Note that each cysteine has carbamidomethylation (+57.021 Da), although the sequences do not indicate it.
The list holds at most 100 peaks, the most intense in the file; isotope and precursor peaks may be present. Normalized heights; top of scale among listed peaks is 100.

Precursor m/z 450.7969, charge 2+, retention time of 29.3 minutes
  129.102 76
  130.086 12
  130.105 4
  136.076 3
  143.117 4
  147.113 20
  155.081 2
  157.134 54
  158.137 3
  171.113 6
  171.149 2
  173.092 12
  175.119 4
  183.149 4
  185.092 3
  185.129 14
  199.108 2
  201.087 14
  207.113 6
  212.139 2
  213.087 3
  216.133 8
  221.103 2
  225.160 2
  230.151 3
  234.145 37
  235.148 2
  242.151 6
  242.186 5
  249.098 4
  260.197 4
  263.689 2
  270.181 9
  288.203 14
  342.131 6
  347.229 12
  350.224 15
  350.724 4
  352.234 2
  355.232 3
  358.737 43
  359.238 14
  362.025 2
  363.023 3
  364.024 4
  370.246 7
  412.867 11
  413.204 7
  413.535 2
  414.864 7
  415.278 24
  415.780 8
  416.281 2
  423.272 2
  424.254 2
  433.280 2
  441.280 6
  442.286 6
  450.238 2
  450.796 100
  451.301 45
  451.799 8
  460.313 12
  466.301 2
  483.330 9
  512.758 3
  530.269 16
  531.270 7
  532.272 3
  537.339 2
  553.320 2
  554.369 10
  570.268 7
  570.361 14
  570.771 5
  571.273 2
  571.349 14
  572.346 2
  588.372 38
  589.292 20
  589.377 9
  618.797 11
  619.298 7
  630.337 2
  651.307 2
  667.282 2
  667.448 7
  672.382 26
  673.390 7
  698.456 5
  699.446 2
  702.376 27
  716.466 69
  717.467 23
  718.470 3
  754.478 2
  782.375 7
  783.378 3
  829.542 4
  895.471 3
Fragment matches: y1+ = 147.113; y2+ = 234.145; y3+ = 347.229; y4+ = 460.313; y5+ = 588.372; y6+ = 716.466; y6++ = 358.737; y7++ = 415.278; b2+ = 185.129; b4+ = 441.280; b5+ = 554.369; b6+ = 667.448; b7+ = 754.478; y1-H2O+ = 129.102; y1-NH3+ = 130.086; y2-H2O+ = 216.133; y5-H2O+ = 570.361; y5-NH3+ = 571.349; y6-H2O+ = 698.456; y6-NH3+ = 699.446; y6-NH3++ = 350.224; b4-H2O+ = 423.272; b4-NH3+ = 424.254; b4-H2O++ = 212.139; b5-NH3+ = 537.339; a2+ = 157.134; p-NH3++ = 442.286; p++ = 450.796; QI internal = 242.151; LK internal = 242.186; QIL internal = 355.232; LKQ internal = 370.246; LKQI internal = 483.330; y1-H2O+ isotope = 130.105; a2+ isotope = 158.137; y2+ isotope = 235.148; y6-NH3++ isotope = 350.724; y6++ isotope = 359.238; y7++ isotope = 415.780; y7++ 2nd isotope = 416.281; p++ isotope = 451.301; p++ 2nd isotope = 451.799; y5+ isotope = 589.377; y6+ isotope = 717.467; y6+ 2nd isotope = 718.470
Assignment: ALKQILSK
Match confidence: 0.99
Modified residues: none; Calculated mass: 899.5804 Da

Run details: Species: Homo sapiens. Peptides were generated by digestion with trypsin. Spectra were acquired by HCD fragmentation.